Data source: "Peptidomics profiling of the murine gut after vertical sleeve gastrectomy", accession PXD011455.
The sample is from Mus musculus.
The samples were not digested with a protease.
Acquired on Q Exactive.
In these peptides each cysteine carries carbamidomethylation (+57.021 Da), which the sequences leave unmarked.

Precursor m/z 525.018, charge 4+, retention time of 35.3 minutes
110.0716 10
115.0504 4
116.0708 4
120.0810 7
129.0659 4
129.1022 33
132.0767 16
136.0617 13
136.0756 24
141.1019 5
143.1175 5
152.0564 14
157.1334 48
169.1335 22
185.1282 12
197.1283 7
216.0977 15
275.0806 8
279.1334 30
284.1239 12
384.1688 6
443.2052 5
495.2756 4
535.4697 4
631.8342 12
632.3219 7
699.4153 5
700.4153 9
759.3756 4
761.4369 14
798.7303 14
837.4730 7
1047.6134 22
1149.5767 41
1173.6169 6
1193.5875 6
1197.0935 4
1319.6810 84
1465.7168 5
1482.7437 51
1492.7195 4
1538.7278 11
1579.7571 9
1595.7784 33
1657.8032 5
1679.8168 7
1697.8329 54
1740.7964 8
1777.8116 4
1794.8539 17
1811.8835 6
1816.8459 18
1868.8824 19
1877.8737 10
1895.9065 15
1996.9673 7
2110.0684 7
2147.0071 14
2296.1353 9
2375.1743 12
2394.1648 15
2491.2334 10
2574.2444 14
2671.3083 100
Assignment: AITNTNYGICLDSRRSKQ
Match probability: 99%
Calculated mass: 2096.0433 Da; Cleavages seen: 10 of 17; Protein match: Colipase (Clps, Q9CQC2); Species: Mus musculus; Neutral mass: 2096.043 Da; Stretches of unproven order: A1-I2, T5-N6, L11-D12, S13-R14, R15-Q18
What each peak is: 761.44 y6, 495.28 y8^2+, 1149.58 y9, 631.83 y10^2+, 1319.68 y11, 1482.74 y12, 1697.83 y14, 1811.88 y15, 185.13 b2, 1579.76 b14, 129.07 y1-H2O, 1465.72 y12-NH3, 1679.82 y14-H2O, 1794.85 y15-NH3, 1895.91 y16-NH3, 157.13 a2, 136.08 imm. Y